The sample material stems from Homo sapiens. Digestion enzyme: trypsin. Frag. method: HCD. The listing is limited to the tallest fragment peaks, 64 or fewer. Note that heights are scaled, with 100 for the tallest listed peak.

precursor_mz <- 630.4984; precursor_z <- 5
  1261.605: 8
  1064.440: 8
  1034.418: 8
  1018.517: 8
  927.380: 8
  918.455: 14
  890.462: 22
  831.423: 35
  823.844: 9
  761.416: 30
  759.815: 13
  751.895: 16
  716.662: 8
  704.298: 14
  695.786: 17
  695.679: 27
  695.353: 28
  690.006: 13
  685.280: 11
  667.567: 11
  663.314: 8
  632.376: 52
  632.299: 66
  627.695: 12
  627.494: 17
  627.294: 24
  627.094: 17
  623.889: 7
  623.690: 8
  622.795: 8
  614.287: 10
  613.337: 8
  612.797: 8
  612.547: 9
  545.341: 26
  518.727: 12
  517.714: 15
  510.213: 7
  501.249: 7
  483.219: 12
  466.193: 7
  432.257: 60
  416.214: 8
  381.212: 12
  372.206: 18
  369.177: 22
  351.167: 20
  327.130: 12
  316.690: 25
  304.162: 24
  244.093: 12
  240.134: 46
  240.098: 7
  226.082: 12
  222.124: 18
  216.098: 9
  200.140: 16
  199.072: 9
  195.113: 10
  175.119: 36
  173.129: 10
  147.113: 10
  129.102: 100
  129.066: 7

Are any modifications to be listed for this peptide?
Reportable modification: yes; cyclisation to pyroglutamate on the N-terminus.

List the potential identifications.
[Gln->pyro-Glu]-QKENSDQNHPDNQQLKNEQEESIKER (0.99)

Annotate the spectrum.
[(175.119, "y1+"), (304.162, "y2+"), (432.257, "y3+"), (545.341, "y4+"), (632.376, "y5+"), (316.690, "y5++"), (761.416, "y6+"), (381.212, "y6++"), (890.462, "y7+"), (1018.517, "y8+"), (1261.605, "y10+"), (695.353, "y11++"), (751.895, "y12++"), (695.679, "y17+++"), (240.134, "b2+"), (369.177, "b3+"), (483.219, "b4+"), (685.280, "b6+"), (927.380, "b8+"), (1064.440, "b9+"), (695.786, "b12++"), (759.815, "b13++"), (823.844, "b14++"), (372.206, "y6-H2O++"), (501.249, "y8-NH3++"), (622.795, "y10-NH3++"), (222.124, "b2-H2O+"), (351.167, "b3-H2O+"), (466.193, "b4-NH3+"), (627.094, "precursor-NH3^5"), (216.098, "int(EN-CO)"), (226.082, "int(EN-H2O)"), (244.093, "int(EN)"), (327.130, "int(PDN)"), (627.294, "precursor-NH3^5 iso1"), (627.494, "precursor-NH3^5 iso2"), (627.695, "precursor-NH3^5 iso3")]

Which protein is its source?
Kinesin-like protein KIF15 (KIF15, Q9NS87), residues 1228 to 1253.